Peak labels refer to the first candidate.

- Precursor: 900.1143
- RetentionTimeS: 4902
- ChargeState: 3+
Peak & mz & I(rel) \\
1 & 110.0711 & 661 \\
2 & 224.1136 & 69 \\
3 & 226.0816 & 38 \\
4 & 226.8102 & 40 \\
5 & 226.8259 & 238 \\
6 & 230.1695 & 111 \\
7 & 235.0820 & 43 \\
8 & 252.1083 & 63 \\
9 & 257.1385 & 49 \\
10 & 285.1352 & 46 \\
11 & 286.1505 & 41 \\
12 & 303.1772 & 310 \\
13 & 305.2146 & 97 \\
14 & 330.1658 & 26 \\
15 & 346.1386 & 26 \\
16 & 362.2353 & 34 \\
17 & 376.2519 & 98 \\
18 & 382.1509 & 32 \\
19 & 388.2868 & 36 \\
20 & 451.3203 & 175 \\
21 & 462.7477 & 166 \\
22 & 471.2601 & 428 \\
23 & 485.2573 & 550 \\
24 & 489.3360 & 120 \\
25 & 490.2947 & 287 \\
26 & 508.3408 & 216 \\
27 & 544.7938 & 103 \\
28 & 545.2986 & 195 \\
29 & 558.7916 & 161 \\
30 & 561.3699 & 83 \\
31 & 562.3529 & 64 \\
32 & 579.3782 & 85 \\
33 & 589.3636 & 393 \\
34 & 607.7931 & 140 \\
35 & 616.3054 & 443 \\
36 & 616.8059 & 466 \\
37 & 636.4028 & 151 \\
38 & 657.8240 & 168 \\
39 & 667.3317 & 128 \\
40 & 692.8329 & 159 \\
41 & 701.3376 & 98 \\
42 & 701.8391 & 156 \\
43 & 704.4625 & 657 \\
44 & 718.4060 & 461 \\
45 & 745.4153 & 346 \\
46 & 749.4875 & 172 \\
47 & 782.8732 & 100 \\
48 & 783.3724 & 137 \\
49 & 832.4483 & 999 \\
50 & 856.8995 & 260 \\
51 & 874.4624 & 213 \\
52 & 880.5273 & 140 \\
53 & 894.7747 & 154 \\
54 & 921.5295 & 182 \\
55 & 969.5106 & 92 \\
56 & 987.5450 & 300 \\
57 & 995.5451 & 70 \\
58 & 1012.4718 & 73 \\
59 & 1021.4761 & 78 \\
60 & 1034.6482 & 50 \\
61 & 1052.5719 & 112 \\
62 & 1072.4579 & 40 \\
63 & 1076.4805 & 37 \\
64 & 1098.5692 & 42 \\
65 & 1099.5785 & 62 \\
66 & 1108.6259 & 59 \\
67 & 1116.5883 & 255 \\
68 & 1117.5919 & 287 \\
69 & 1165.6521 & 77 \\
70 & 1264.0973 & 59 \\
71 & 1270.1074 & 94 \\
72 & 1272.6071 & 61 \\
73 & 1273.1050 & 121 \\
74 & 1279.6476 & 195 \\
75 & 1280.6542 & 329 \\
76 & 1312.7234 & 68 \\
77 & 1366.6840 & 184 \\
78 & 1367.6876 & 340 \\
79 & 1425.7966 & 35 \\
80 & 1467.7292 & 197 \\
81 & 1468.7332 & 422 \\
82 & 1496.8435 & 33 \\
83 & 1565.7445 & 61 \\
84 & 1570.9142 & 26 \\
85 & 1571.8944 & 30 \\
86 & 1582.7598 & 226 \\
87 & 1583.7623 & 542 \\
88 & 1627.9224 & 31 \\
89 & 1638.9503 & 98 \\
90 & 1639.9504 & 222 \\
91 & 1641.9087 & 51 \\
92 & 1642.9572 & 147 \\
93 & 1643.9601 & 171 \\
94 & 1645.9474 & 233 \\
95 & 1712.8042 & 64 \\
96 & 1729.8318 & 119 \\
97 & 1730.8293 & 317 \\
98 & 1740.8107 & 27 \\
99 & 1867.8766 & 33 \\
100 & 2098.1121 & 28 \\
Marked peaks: 832.4483 -> b5; 110.0711 -> immonium H; 485.2573 -> b6++; 616.8059 -> b8++ M+1; 718.4060 -> b4; 616.3054 -> b8++; 589.3636 -> b3; 745.4153 -> y6; 303.1772 -> y2; 987.5450 -> y8; 490.2947 -> b2; 856.8995 -> y14-NH3++; 1582.7598 -> b11; 874.4624 -> y7; 1467.7292 -> y12; 545.2986 -> y4; 1279.6476 -> y10; 1366.6840 -> y11; 657.8240 -> b9-H2O++; 558.7916 -> b7++; 701.8391 -> b10-H2O++ M+1; 607.7931 -> b8-NH3++; 783.3724 -> b11-H2O++ M+1; 1729.8318 -> y14; 782.8732 -> b11-H2O++; 701.3376 -> b10-H2O++; 305.2146 -> cleaved tag; 969.5106 -> b6; 561.3699 -> a3; 1012.4718 -> b15-NH3++; 224.1136 -> NH-CO internal; 1712.8042 -> y14-NH3; 252.1083 -> NH internal; 257.1385 -> HF-CO internal; 285.1352 -> HF internal; 1098.5692 -> b7-H2O; 286.1505 -> y2-NH3; 330.1658 -> LES internal
Possible sequences:
* (tmtpro)-NAVENHFDTSYELESLLEQR 0.98
Precursor error: +0.1 ppm
Measured neutral mass: 2697.321 Da
Order not shown by the fragments: N1-A2, S15-L16, L17-E18, Q19-R20

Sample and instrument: Protease for the digest: trypsin. The instrument was Orbitrap Fusion Lumos.